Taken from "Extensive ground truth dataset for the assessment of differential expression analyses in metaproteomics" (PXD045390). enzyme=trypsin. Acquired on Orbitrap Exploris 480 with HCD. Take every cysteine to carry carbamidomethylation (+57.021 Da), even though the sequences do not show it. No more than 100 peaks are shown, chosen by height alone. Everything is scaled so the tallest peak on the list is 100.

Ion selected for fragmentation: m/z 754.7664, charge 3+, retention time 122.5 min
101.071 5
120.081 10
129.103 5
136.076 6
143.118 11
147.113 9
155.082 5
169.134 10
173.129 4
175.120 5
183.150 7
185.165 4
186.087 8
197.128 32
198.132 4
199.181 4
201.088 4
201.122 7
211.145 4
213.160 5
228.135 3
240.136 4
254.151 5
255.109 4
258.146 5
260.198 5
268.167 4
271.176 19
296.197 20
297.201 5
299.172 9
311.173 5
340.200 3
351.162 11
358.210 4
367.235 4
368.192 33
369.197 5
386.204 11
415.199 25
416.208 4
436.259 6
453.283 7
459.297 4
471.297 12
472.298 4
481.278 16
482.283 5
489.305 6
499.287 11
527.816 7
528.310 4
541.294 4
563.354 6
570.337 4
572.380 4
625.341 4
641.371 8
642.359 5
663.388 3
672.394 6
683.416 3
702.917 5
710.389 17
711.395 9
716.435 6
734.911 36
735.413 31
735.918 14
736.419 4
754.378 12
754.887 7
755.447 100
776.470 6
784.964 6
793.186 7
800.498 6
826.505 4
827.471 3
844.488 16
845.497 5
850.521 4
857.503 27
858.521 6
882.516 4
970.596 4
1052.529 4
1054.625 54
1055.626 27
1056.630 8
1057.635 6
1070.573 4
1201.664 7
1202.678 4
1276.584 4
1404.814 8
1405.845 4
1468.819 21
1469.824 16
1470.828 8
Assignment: AAGVSIPVVPGIM(+15.99)PIQNLTQLK (confidence 0.65) or GAGISIPVVPGIM(+15.99)PIQNLTQLK (confidence 0.25)
Fragment matches (best match): 1054.63 is y9; 734.91 is y13^2+; 368.19 is b5-H2O; 735.41 is y13^2+ M+1; 1055.63 is y9 M+1; 415.20 is internal PGIM(+15.99); 1468.82 is y13; 296.20 is internal PVV; 271.18 is a4; 1469.82 is y13 M+1; 481.28 is b6-H2O; 844.49 is y7; 735.92 is y13^2+ M+2; 471.30 is y4-H2O; 386.20 is b5; 499.29 is b6; 147.11 is y1; 299.17 is b4; 1470.83 is y13 M+2; 1056.63 is y9 M+2; 1404.81 is y13-CH4SO; 1201.66 is y10; 527.82 is y9^2+; 1057.64 is y9 M+3; 716.44 is y6; 776.47 is b9-H2O; 563.35 is internal PVVPGI; 489.31 is y4; 129.10 is y1-H2O; 369.20 is b5-H2O M+1; 845.50 is y7 M+1; 482.28 is b6-H2O M+1; 260.20 is y2; 254.15 is internal VPG; 702.92 is y13-CH4SO^2+; 297.20 is internal PVV M+1; 101.07 is Imm-Q; 268.17 is internal PGI; 472.30 is y4-H2O M+1; 736.42 is y13^2+ M+3; 882.52 is y16^2+; 358.21 is a5; 367.24 is internal VPGI; 625.34 is internal PGIM(+15.99)PI; 827.47 is y7-NH3; 228.14 is internal AGV